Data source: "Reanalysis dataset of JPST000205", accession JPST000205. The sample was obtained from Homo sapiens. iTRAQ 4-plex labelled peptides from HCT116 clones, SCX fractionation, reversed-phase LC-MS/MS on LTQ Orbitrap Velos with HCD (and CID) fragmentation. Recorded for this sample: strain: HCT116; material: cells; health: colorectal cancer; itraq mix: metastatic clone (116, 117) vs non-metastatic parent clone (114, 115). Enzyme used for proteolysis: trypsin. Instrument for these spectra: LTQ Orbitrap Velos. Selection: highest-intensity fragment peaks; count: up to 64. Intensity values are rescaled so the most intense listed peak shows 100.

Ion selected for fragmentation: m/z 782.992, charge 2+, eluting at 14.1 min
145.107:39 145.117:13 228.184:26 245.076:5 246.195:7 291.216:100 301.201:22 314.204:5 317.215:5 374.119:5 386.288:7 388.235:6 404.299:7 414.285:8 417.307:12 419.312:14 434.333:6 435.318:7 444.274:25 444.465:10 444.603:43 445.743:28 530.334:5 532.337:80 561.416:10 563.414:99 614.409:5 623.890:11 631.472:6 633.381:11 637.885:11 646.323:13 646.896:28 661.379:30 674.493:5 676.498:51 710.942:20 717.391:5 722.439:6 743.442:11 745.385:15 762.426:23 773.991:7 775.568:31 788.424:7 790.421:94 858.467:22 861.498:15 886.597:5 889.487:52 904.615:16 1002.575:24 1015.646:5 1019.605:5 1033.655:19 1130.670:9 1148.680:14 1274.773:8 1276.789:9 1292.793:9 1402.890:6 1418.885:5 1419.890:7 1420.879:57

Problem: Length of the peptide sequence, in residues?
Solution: Peptide length = 8 residues.

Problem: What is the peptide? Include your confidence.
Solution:
1. [iTRAQ4plex]-K[iTRAQ4plex]DEEVLK[iTRAQ4plex]K[iTRAQ4plex] (0.99)

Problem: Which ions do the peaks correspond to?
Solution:
- 245.076: int DE
- 291.216: y1
- 374.119: int DEE
- 386.288: int LK[iTRAQ4plex]
- 417.307: b1
- 532.337: b2
- 563.414: y2
- 633.381: a3
- 637.885: b7^2
- 661.379: b3
- 676.498: y3
- 762.426: a4
- 773.991: precursor-H2O^2
- 775.568: y4
- 790.421: b4
- 861.498: a5
- 886.597: y5-H2O
- 889.487: b5
- 904.615: y5
- 1002.575: b6
- 1015.646: y6-H2O
- 1033.655: y6
- 1130.670: y7-H2O
- 1148.680: y7
- 1274.773: b7

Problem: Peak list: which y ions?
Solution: y1, y2, y3, y4, y5, y6 and y7.

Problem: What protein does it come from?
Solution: ATP-dependent RNA helicase DDX39A (DDX39A, O00148), residues 155 to 162 (shared; other genes: 1).